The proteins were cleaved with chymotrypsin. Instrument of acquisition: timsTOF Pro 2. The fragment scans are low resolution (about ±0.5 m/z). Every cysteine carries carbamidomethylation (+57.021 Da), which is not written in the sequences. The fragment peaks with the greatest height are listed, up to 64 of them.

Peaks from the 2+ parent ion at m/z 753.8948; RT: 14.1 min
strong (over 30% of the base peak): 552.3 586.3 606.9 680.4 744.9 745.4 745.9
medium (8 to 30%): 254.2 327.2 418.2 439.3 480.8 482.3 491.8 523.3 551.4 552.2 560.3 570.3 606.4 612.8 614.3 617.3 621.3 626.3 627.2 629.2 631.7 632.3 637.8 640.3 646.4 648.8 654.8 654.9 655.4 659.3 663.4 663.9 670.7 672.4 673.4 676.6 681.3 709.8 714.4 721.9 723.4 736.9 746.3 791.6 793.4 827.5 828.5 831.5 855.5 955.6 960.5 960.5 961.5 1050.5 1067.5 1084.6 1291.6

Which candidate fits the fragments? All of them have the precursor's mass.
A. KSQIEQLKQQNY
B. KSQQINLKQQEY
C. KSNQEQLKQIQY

The answer is KSQIEQLKQQNY, option A. b and y ions that find a matching peak: 12 for A, 4 for B and 6 for C.

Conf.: high, 99%
What each peak is: b(3)-17 at 327.2, b(4)-18 at 439.3, y(4) at 552.3, b(5) at 586.3, y(10)^2 at 646.4, b(11)^2 or y(5)-17 at 663.4, y(5) at 680.4, y(5) 13C at 681.3, b(6) at 714.4, precursor-18^2 at 744.9, y(6) at 793.4, b(7) at 827.5, b(8) at 955.6, y(8) at 1050.5, y(10) at 1291.6